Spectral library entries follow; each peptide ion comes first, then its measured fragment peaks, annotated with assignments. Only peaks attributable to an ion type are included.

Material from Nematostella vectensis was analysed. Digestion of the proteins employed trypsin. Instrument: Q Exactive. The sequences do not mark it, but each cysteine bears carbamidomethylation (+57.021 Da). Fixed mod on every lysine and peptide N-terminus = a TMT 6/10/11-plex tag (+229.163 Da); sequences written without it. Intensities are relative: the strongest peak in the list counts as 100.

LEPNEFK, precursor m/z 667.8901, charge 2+
    120.081 [2] imm F
    212.102 [4] int PN
    230.169 [100] intact tag
    244.092 [3] int NE
    315.258 [30] a(1)
    323.133 [3] int EPN-18
    341.144 [6] int EPN
    343.253 [51] b(1)
    376.274 [32] y(1)
    432.244 [2] y(5)(2+)
    444.300 [29] a(2)
    472.295 [92] b(2)
    488.212 [3] int PNEF
    523.342 [32] y(2)
    569.348 [2] b(3)
    634.374 [3] y(3)-18
    652.384 [12] y(3)
    655.394 [2] a(4)
    683.390 [7] b(4)
    749.400 [4] y(4)-17
    766.426 [9] y(4)
    784.436 [6] a(5)
    812.432 [16] b(5)
    845.467 [3] y(5)-18
    863.479 [100] y(5)
    931.505 [4] a(6)
    959.500 [8] b(6)
    974.511 [11] y(6)-18
    992.521 [23] y(6)
Match confidence: 99%

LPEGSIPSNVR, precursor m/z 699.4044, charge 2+
    175.118 [18] y(1)
    199.107 [3] int PE-28
    227.102 [3] int PE
    230.169 [100] intact tag
    284.123 [2] int PEG
    299.134 [4] int PSN
    315.258 [37] a(1)
    343.253 [52] b(1)
    371.155 [2] int PEGS
    398.202 [4] int PSNV
    484.240 [2] int PEGSI
    555.287 [10] y(5)-17
    569.349 [4] b(3)
    572.313 [10] y(5)
    685.400 [3] y(6)
    713.401 [9] b(5)
    798.490 [4] a(6)
    826.484 [8] b(6)
    829.450 [16] y(8)
    958.492 [4] y(9)
    1037.534 [5] y(10)-18
    1038.517 [3] y(10)-17
    1055.545 [73] y(10)
    1124.614 [3] b(9)
Match confidence: 99%